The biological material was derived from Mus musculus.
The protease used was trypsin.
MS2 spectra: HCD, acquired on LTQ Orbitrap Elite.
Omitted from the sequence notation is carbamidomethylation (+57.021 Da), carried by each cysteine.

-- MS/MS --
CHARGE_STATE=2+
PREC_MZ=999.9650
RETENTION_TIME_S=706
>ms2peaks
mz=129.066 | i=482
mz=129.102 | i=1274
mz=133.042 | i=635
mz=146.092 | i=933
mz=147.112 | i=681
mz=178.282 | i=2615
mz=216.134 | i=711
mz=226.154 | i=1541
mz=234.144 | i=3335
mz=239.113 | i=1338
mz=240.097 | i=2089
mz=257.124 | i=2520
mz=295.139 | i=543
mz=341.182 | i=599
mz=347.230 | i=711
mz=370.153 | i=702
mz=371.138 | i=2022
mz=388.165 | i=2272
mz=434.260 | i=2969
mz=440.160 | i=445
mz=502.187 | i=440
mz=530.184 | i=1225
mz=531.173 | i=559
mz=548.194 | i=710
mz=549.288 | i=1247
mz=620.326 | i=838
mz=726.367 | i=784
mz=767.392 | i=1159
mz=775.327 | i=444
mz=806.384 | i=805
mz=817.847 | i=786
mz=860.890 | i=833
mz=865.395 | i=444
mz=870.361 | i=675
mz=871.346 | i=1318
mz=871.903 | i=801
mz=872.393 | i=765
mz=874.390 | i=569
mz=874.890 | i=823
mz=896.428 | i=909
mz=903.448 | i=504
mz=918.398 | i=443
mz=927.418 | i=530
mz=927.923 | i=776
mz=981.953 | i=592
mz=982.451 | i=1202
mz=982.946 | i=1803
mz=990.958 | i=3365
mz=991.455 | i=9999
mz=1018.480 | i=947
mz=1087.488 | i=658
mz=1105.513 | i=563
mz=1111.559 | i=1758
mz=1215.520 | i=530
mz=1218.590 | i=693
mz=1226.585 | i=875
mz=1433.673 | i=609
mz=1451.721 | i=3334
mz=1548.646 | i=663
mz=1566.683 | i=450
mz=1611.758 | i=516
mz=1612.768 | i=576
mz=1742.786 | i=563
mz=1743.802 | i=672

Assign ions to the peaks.
precursor-NH3^2: 991.455
precursor-H2O^2: 990.958
y2: 234.144
y13: 1451.721
y4: 434.260
b2: 257.124
b3: 388.165
b2-NH3: 240.097
b3-NH3: 371.138
y10: 1111.559
internal-PK: 226.154
b2-H2O: 239.113
b7-NH3: 871.346
y1-H2O: 129.102
y5: 549.288
b4-H2O: 530.184
y7: 767.392
y8: 896.428
y11: 1226.585
y6: 620.326
b15-NH3^2: 874.890
y14^2: 806.384
y15^2: 871.903
b14-H2O^2: 817.847
y13^2: 726.367
y16-NH3^2 isotope: 927.923
y2-H2O: 216.134
y3: 347.230
b4: 548.194
b3-H2O: 370.153
y1: 147.112
b7-H2O: 870.361
y15 isotope: 1743.802
b13-NH3: 1548.646
imm C(cam): 133.042
internal-PKD: 341.182
y14 isotope: 1612.768
b15-H2O^2: 874.390
y15: 1742.786
b4-NH3: 531.173
y16-NH3^2: 927.418
b10-NH3: 1215.520
y14: 1611.758
b16-NH3^2: 918.398

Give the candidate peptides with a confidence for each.
QQMCPKDSKEFADSISK (prob. 0.99)

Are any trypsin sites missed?
The count is 2, after K6 and K9.

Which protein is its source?
A-kinase anchor protein 4 (Akap4, Q60662), residues 314 to 330; the same sequence is also encoded elsewhere (other genes: 1).

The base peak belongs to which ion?
m/z 991.455 = precursor-NH3^2; the whole peptide after loss of ammonia.